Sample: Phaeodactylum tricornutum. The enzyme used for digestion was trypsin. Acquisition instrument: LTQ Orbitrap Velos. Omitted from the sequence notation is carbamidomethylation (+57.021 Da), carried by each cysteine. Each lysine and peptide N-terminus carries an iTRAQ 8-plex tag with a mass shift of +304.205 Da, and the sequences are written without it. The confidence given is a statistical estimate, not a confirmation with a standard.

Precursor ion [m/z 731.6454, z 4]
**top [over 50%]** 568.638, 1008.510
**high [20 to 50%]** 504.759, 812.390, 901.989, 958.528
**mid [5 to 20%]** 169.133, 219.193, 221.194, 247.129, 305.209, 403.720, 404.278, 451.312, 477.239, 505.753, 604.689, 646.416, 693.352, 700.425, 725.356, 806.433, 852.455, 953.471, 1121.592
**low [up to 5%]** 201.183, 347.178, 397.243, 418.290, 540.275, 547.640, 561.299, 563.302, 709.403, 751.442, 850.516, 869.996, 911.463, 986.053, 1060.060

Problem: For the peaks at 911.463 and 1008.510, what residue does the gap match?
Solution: The separation is 97.047, consistent with proline (P) at residue mass 97.053.

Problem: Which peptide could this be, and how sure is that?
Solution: VCELM[Oxidation]GFNKVIPVSGQTYTR
Reliability: almost certain
Runners-up: none in contention

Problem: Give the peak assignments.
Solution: y_4 at 540.275 | y_6 at 725.356 | y_7 at 812.390 | y_8 at 911.463 | y_9 at 1008.510 | y_9^2 at 504.759 | y_10 at 1121.592 | y_10^2 at 561.299 | y_15^2 at 986.053 | b_1 at 404.278 | b_3 at 693.352 | b_4 at 806.433 | b_5 at 953.471 | b_9^2 at 852.455 | b_10^2 at 901.989 | b_11^2 at 958.528 | IPVS internal at 397.243 | NKV internal at 646.416 | GFNK internal at 751.442